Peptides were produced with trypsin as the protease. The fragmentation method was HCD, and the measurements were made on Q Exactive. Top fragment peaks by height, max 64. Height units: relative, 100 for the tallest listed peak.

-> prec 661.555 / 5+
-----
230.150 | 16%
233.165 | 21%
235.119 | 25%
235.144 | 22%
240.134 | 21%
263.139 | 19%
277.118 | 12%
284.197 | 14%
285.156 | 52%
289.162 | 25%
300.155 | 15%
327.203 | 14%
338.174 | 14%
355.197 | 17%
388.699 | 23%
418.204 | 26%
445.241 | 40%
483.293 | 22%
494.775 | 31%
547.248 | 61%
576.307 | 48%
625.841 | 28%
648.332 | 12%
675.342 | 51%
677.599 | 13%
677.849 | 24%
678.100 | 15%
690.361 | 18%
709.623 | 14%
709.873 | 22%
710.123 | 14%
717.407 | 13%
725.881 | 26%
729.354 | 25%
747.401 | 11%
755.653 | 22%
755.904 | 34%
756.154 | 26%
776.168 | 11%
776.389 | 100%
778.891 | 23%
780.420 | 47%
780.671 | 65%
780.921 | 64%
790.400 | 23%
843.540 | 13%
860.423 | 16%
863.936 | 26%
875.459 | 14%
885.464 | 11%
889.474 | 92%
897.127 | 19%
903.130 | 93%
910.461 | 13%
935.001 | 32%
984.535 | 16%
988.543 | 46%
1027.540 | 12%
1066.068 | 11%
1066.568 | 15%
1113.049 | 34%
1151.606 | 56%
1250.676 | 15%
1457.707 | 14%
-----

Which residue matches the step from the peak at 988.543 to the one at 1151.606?
The distance between the peaks is 163.063, which fits the residue mass of tyrosine (Y), 163.063.

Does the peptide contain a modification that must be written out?
Modified: yes (deamidation on Q19).

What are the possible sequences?
GQVLAKPGSIKPHTYFEAQ(deam)VYVLTKEEGGR [99%]

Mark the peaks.
230.150: internal TK, 235.119: internal PH, 235.144: internal VY-CO, 263.139: internal VY, 277.118: internal FE, 284.197: internal VLA, 285.156: b3, 289.162: y3, 300.155: internal AQ(deam)V, 338.174: y6^2, 355.197: internal PGSI, 388.699: y7^2, 418.204: y4, 445.241: y8^2, 483.293: internal PGSIK, 494.775: y9^2, 547.248: y5, 576.307: y10^2, 625.841: y11^2, 675.342: y6, 690.361: y12^2, 725.881: y13^2, 776.389: y7, 790.400: y14^2, 863.936: y15^2, 889.474: y8, 903.130: y24^3, 988.543: y9, 1027.540: b19^2, 1113.049: y19^2, 1151.606: y10, 1250.676: y11

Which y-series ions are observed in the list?
y3, y4, y5, y6, y7, y8, y9, y10, y11, y12, y13, y14, y15, y19 and y24.